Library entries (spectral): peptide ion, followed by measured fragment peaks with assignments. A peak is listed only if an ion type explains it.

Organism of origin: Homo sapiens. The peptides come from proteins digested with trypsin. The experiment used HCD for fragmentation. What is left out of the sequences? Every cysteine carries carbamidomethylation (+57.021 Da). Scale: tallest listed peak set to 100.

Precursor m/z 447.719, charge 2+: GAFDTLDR
'112.087': 3 "R-NH3 immonium",
'120.081': 100 "F immonium",
'129.066': 7 "b2",
'158.093': 6 "y1-NH3",
'175.119': 30 "y1",
'273.122': 3 "y2-NH3",
'290.146': 5 "y2",
'403.227': 4 "y3",
'504.276': 20 "y4",
'601.296': 5 "y5-H2O",
'619.304': 21 "y5",
'766.381': 9 "y6"
Est. probability: 0.99

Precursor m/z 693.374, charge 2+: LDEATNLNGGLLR
'175.118': 85 "y1",
'201.124': 53 "a2",
'229.117': 86 "b2",
'285.157': 25 "internal LNG",
'288.202': 17 "y2",
'316.114': 27 "internal DEA",
'358.161': 29 "b3",
'515.330': 33 "y5",
'612.343': 18 "y6-NH3",
'629.371': 100 "y6",
'684.366': 25 "p-H2O 2+",
'742.462': 50 "y7",
'856.502': 67 "y8",
'928.447': 16 "b9",
'957.551': 80 "y9",
'1028.588': 51 "y10",
'1157.633': 21 "y11",
'1272.638': 28 "y12"
Est. probability: 0.99

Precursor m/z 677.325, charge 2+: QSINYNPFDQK
'120.081': 31 "F immonium",
'129.102': 39 "y1-H2O",
'130.086': 23 "y1-NH3",
'136.076': 31 "Y immonium",
'147.113': 19 "y1",
'188.103': 19 "a2",
'198.087': 51 "b2-H2O",
'199.072': 14 "b2-NH3",
'216.098': 64 "b2",
'257.161': 23 "y2-H2O",
'258.144': 40 "y2-NH3",
'275.172': 27 "y2",
'312.158': 11 "b3-NH3",
'315.166': 20 "internal SIN",
'360.154': 44 "internal PFD",
'390.199': 22 "y3",
'474.202': 13 "internal NPFD",
'488.214': 27 "internal PFDQ",
'588.283': 13 "b5-H2O",
'589.268': 14 "b5-NH3",
'634.321': 100 "y5",
'668.316': 11 "p-H2O 2+",
'702.319': 27 "b6-H2O",
'748.364': 29 "y6",
'911.419': 18 "y7",
'1025.461': 30 "y8",
'1138.555': 13 "y9"
Est. probability: 0.99